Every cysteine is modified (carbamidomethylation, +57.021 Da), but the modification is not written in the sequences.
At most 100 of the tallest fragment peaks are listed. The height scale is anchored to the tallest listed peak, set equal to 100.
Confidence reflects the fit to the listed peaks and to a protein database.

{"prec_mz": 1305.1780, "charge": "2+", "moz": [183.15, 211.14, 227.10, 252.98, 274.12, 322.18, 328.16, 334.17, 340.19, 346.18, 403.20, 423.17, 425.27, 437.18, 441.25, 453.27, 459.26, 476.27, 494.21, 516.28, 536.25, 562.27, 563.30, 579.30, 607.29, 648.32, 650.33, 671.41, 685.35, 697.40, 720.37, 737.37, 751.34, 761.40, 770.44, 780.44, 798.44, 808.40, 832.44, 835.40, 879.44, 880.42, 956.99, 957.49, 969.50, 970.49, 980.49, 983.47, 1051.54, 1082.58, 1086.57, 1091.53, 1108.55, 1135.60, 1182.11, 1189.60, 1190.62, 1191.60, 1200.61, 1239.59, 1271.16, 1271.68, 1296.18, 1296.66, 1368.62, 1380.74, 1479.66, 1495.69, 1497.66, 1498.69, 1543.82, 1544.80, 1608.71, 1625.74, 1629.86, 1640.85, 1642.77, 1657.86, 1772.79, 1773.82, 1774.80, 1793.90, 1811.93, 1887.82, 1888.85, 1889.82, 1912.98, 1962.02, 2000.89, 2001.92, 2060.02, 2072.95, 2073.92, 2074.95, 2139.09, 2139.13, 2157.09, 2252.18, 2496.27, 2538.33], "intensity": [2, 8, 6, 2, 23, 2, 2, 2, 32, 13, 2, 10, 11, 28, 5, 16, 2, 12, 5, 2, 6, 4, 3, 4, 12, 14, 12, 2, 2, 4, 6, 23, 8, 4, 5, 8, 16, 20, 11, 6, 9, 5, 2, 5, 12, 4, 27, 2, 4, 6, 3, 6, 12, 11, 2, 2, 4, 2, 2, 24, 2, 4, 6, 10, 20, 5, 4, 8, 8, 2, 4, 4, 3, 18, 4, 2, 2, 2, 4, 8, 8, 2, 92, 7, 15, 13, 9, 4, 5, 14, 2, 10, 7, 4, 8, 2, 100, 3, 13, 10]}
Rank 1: LPELPFTPGNYGAGIIHAIGDEVTK
Est. probability: 0.99
Other possibilities: -
Mods: none
Calculated monoisotopic mass: 2608.3537 Da
Precursor mass error: -4.7 ppm
Share of listed intensity explained: 50%
Bond coverage: 16 of 24
From protein: Enoyl reductase (ER) domain-containing protein (NEMVEDRAFT_v1g130055, A7SSL9)
Residues: 26-50
Organism: Nematostella vectensis
Assignments: y21 = 2157.09; y18 = 1811.93; b3 = 340.19; b7 = 798.44; b4 = 453.27; y6 = 648.32; internal PFT = 346.18; y24 = 2496.27; y9 = 969.50; y4 = 476.27; y22 2+ = 1135.60; a4 = 425.27; y8 = 832.44; parent-NH3 2+ = 1296.66; y19 = 1912.98; b7-H2O = 780.44; y21-H2O = 2139.09; b2 = 211.14; internal PE = 227.10; y10 = 1082.58; parent-H2O 2+ = 1296.18; y14 = 1380.74; y19 2+ 13C = 957.49; a7 = 770.44; y7 = 761.40; b19 = 1962.02; b6 = 697.40; y15 = 1543.82; y22-H2O = 2252.18; internal PELPFT = 685.35; y19 2+ = 956.99; internal FTPG = 403.20; a2 = 183.15; y18-H2O = 1793.90; b16 = 1640.85; internal PFT-H2O = 328.16; internal LPFT = 459.26; y23-NH3 2+ = 1191.60; b3-H2O = 322.18; y16 = 1657.86; y20 = 2060.02

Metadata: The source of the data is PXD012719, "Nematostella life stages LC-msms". Material from Nematostella vectensis was analysed. Proteins were cut into peptides with trypsin. The spectra were recorded on Q Exactive. Where isotope peaks gave a fragment's charge, it was converted to its singly charged m/z.